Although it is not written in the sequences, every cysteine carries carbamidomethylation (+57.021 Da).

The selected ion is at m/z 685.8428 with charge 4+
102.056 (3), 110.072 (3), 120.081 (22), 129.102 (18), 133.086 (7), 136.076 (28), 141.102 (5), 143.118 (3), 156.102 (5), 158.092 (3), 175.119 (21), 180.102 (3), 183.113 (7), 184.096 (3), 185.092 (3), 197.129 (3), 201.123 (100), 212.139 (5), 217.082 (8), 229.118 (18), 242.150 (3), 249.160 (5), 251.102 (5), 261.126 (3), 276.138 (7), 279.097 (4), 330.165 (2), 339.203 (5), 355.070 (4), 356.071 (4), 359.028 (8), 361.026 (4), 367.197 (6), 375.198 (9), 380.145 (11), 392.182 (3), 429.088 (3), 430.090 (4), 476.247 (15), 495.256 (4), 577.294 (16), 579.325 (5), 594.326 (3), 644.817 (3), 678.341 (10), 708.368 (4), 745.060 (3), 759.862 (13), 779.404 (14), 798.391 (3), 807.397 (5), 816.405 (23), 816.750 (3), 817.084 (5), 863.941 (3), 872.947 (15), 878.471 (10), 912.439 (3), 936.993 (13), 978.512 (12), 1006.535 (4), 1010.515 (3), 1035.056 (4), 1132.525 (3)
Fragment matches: [(175.119, "y1"), (375.198, "y3"), (476.247, "y4"), (577.294, "y5"), (678.341, "y6"), (912.439, "y8"), (1132.525, "y10"), (644.817, "y11 2+"), (759.862, "y13 2+"), (816.405, "y14 2+"), (872.947, "y15 2+"), (936.993, "y16 2+"), (1010.515, "y17 2+"), (229.118, "b2"), (330.165, "b3"), (158.092, "y1-NH3"), (807.397, "y7-H2O"), (863.941, "y15-H2O 2+"), (978.512, "y17-CH4SO 2+"), (201.123, "a2"), (217.082, "internal TD"), (251.102, "internal YS"), (261.126, "internal LM(ox)"), (276.138, "internal M(ox)K"), (279.097, "internal DY"), (380.145, "internal TDY"), (392.182, "internal DYL"), (102.056, "E immonium"), (120.081, "F immonium"), (136.076, "Y immonium")]
Putative peptide: DLTDYLM(ox)KILTERGYSFTTTAER
How sure: high, 99%
Formula: C120H190N30O41S | Monoisotopic mass: 2739.3425 Da | Precursor error: -0.2 ppm | Intensity explained: 69% | Bond coverage: 15 of 22 | Measured neutral mass: 2739.342 Da | Stretches of unproven order: D1-L2, D4-L6, T11-E12, G14-Y15, S16-F17, A21-E22

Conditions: The sample comes from Homo sapiens. The sample: material: peripheral blood mononuclear cells; treatment: inflammatory stimulation plus dexamethasone; extract: nuclear proteins; method: Q Exactive LC-MS/MS. The sample was digested using trypsin. Fragmentation | HCD.